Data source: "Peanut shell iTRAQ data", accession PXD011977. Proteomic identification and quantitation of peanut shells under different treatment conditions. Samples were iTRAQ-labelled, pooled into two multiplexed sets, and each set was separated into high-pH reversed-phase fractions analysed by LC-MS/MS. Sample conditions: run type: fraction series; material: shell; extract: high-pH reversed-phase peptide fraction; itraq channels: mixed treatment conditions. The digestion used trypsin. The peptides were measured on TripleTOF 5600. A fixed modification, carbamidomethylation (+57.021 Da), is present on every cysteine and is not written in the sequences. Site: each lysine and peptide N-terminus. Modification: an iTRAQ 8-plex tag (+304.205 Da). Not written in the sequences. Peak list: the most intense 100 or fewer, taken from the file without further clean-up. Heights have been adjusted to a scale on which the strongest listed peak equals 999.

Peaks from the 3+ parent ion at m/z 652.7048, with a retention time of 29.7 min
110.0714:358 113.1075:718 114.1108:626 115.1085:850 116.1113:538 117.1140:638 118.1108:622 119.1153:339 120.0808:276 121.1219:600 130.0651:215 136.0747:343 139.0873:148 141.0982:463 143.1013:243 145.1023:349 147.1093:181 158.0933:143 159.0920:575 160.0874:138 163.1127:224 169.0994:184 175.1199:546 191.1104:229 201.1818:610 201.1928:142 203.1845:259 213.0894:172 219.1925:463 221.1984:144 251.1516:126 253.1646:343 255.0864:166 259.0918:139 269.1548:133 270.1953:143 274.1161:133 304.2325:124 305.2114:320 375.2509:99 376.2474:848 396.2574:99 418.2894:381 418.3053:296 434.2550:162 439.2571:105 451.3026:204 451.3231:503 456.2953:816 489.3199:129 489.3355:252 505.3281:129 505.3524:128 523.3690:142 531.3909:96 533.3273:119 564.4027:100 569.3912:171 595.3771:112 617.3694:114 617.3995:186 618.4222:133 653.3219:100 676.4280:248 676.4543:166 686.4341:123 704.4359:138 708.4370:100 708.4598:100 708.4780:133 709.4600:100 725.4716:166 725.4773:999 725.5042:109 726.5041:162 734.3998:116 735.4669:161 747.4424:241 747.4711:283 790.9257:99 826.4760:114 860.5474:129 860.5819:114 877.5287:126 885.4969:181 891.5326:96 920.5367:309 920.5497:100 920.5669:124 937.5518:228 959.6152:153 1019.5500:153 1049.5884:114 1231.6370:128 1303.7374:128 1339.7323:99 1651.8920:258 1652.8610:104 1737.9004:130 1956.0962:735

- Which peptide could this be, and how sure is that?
  ALQSWEPDLRPALR [99%]

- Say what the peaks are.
  113.1075 -> tag reporter; 114.1108 -> tag reporter; 115.1085 -> tag reporter; 116.1113 -> tag reporter; 117.1140 -> tag reporter; 118.1108 -> tag reporter; 119.1153 -> tag reporter; 121.1219 -> tag reporter; 158.0933 -> y1-NH3; 159.0920 -> imm(W); 175.1199 -> y1; 270.1953 -> y2-H2O; 376.2474 -> b1; 456.2953 -> y4; 489.3355 -> b2; 595.3771 -> y5-NH3; 617.3995 -> b3; 704.4359 -> b4; 708.4598 -> y6-NH3; 725.4773 -> y6; 734.3998 -> y12^2; 790.9257 -> y13^2; 920.5367 -> y8-NH3; 937.5518 -> y8; 1019.5500 -> b6; 1049.5884 -> y9-NH3; 1231.6370 -> b8; 1339.7323 -> y11; 1651.8920 -> b12-NH3; 1956.0962 -> precursor

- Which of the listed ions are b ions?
  b1, b2, b3, b4, b6 and b8.